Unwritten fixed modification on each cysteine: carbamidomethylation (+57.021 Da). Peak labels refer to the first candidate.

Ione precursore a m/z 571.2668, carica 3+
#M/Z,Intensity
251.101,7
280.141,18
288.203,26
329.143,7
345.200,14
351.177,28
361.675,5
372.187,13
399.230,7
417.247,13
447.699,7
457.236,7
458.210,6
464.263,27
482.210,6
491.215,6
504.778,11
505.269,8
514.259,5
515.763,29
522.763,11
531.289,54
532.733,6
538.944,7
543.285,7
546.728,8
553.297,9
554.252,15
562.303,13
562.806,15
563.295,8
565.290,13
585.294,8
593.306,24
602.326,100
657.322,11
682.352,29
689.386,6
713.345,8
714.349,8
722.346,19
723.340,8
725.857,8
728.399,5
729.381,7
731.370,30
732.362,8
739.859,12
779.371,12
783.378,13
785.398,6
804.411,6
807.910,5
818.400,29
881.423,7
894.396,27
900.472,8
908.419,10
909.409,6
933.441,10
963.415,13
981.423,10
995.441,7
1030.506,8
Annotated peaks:
- y2, 288.203
- y3, 417.247
- y4, 531.289
- y5, 602.326
- y6, 731.370
- y7, 818.400
- b3, 280.141
- b4, 351.177
- b5, 464.263
- b6, 593.306
- b7, 722.346
- b7++, 361.675
- b8, 779.371
- b9, 894.396
- b9++, 447.699
- b10, 981.423
- b10++, 491.215
- y3-H2O, 399.230
- y4-NH3, 514.259
- y5-NH3, 585.294
- y6-NH3, 714.349
- y8-H2O++, 458.210
- b10-H2O, 963.415
- b10-H2O++, 482.210
- b11-H2O++, 546.728
Candidates, best first:
1) AAHAIEEGDSEANEIR (high, 99%)
Elemental formula: C69H110N22O29 | Monoisotopic mass: 1710.7809 Da | Protein: histidine kinase (MXAN_0612, Q1DEP3) | Protein positions: 616-631 | Specificity: one end was not made by the enzyme | Order taken from the database: A1-H3, I15-R16

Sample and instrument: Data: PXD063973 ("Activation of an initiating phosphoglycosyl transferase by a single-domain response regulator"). Taxon: Myxococcus xanthus DK 1622. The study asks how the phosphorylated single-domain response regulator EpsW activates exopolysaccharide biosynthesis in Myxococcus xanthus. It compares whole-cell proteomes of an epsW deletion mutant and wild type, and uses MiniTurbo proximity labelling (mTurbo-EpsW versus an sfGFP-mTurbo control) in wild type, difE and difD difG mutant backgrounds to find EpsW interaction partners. Sample details: strain: DK1622 background; material: cells. The proteins had been digested by trypsin. Note that the data were acquired on Orbitrap Exploris 480 with HCD fragmentation.